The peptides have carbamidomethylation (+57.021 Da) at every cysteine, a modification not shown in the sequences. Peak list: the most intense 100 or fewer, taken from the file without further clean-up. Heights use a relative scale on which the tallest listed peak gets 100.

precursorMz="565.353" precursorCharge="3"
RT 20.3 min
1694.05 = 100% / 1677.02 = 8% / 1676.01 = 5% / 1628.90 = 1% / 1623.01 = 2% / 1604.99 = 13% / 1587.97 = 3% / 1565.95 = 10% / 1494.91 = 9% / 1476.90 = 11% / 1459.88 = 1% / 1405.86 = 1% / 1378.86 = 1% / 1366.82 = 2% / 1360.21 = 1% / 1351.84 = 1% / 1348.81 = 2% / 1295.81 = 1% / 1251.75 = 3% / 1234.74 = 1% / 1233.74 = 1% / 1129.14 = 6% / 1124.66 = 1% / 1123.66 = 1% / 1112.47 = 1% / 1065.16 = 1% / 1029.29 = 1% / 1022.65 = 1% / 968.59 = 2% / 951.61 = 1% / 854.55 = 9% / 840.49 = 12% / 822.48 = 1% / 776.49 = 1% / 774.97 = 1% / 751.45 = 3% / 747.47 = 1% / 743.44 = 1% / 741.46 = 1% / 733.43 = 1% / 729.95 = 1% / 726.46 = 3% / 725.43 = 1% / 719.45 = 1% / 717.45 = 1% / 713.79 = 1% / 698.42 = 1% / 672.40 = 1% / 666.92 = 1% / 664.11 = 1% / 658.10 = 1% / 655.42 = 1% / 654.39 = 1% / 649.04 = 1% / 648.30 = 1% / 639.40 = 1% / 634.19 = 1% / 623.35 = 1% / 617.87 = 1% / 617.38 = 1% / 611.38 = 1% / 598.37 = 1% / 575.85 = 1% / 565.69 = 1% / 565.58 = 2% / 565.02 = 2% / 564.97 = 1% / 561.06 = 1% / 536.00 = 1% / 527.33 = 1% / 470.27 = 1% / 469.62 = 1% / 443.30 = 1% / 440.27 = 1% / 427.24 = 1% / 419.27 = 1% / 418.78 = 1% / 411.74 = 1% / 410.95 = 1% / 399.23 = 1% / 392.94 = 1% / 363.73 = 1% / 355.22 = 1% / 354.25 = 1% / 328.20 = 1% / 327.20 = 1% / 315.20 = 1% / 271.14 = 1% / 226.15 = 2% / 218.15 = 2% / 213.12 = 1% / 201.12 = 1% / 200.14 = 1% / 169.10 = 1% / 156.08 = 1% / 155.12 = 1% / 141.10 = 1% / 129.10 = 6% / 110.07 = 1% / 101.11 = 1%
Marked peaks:
218.15  y2
443.30  y4
672.40  y7
743.44  y8
840.49  y9
968.59  y10
1295.81  y13
719.45  y15²⁺
1494.91  y16
1565.95  y17
200.14  b2
328.20  b4
399.23  b5
527.33  b6
598.37  b7
726.46  b8
363.73  b8²⁺
854.55  b9
951.61  b10
1022.65  b11
575.85  b13²⁺
1251.75  b14
1348.81  b15
1476.90  b16
1604.99  b17
201.12  y2-NH3
654.39  y7-H2O
725.43  y8-H2O
822.48  y9-H2O
411.74  y9-H2O²⁺
639.40  y13-H2O²⁺
774.97  y17-NH3²⁺
355.22  b8-NH3²⁺
418.78  b9-H2O²⁺
419.27  b9-NH3²⁺
1233.74  b14-H2O
617.38  b14-H2O²⁺
617.87  b14-NH3²⁺
1459.88  b16-NH3
729.95  b16-H2O²⁺
1587.97  b17-NH3
101.11  a1
1694.05  parent
271.14  internal AGAA
327.20  internal TPK
354.25  internal KKP
1234.74  b14-H2O isotope
Top candidate: KAGAAKAKKPAGATPKKA, probability 99%
Matched intensity: 79% | Bond coverage: 16 of 17 | Protein match: Histone H1.5 (H1-5, P16401) | Protein's organism: Homo sapiens | Neutral mass: 1693.037 Da

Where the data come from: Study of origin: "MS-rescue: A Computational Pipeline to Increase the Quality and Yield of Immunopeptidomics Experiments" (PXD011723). The sample material stems from Homo sapiens. Sample conditions: strain: Jurkat; material: cells; health: T-cell acute lymphoblastic leukemia; treatment: lysis with sodium deoxycholate; dose: 0.25% (w/v); extract: HLA class I immunoprecipitation (W6/32); fraction: pooled odd fractions. Peptides analyzed as is, no protease digest. Acquisition instrument: Orbitrap Fusion Lumos.